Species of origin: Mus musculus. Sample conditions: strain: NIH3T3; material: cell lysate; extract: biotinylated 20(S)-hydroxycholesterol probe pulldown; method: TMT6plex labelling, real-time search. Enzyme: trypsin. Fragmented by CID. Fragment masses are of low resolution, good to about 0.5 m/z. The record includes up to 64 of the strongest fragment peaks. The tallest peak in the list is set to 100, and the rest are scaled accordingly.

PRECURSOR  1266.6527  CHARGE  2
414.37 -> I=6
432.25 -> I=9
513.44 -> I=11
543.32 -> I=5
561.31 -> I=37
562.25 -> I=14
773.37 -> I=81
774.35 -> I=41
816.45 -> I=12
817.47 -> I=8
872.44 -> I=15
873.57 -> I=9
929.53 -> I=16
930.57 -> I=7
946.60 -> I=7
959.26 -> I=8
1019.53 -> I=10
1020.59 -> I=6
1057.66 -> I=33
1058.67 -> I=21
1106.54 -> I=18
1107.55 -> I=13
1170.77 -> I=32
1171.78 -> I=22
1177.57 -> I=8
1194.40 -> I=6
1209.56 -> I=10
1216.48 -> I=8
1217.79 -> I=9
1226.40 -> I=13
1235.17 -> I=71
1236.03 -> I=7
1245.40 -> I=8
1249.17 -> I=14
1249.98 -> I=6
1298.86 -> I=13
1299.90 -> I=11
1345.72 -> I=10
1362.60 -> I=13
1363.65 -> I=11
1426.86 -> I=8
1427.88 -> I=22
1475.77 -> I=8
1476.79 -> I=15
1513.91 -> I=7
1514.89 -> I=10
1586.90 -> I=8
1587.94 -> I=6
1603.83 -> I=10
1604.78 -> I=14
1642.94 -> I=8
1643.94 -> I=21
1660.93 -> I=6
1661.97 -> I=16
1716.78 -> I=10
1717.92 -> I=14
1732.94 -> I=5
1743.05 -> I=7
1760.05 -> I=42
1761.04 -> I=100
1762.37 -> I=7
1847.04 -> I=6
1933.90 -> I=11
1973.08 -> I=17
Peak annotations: y3 (432.25), y4 (561.31), y6 (773.37), y7 (872.44), y8 (1019.53), y9 (1106.54), y11 (1362.60), y12 (1475.77), y13 (1603.83), y14 (1716.78), b2 (414.37), b3 (513.44), b6 (816.45), b7 (929.53), b8 (1057.66), b9 (1170.77), b10 (1298.86), b11 (1426.86), b12 (1513.91), b13 (1660.93), b14 (1760.05), y4-H2O (543.32), y11-NH3 (1345.72), y13-NH3 (1586.90), b13-H2O (1642.94), b13-NH3 (1643.94), b14-NH3 (1743.05), y4 iso1 (562.25), y6 iso1 (774.35), y7 iso1 (873.57), b7 iso1 (930.57), y8 iso1 (1020.59), b8 iso1 (1058.67), y9 iso1 (1107.55), b9 iso1 (1171.78), b10 iso1 (1299.90), y11 iso1 (1363.65), y13-NH3 iso1 (1587.94)
Call: (+229.16)-LAVSSELQIQQSFVPDEC(+57.02)PR (near certain)
Elemental formula: C107[13C]4H179N28[15N]O36S | Precursor mass error: +0.6 ppm | Backbone bonds with an ion: 13 of 19 | Protein match: Peptidyl-prolyl cis-trans isomerase FKBP9 (Fkbp9, Q9Z247) | Protein's organism: Mus musculus | Measured neutral mass: 2531.291 Da | Termini: one end was not made by the enzyme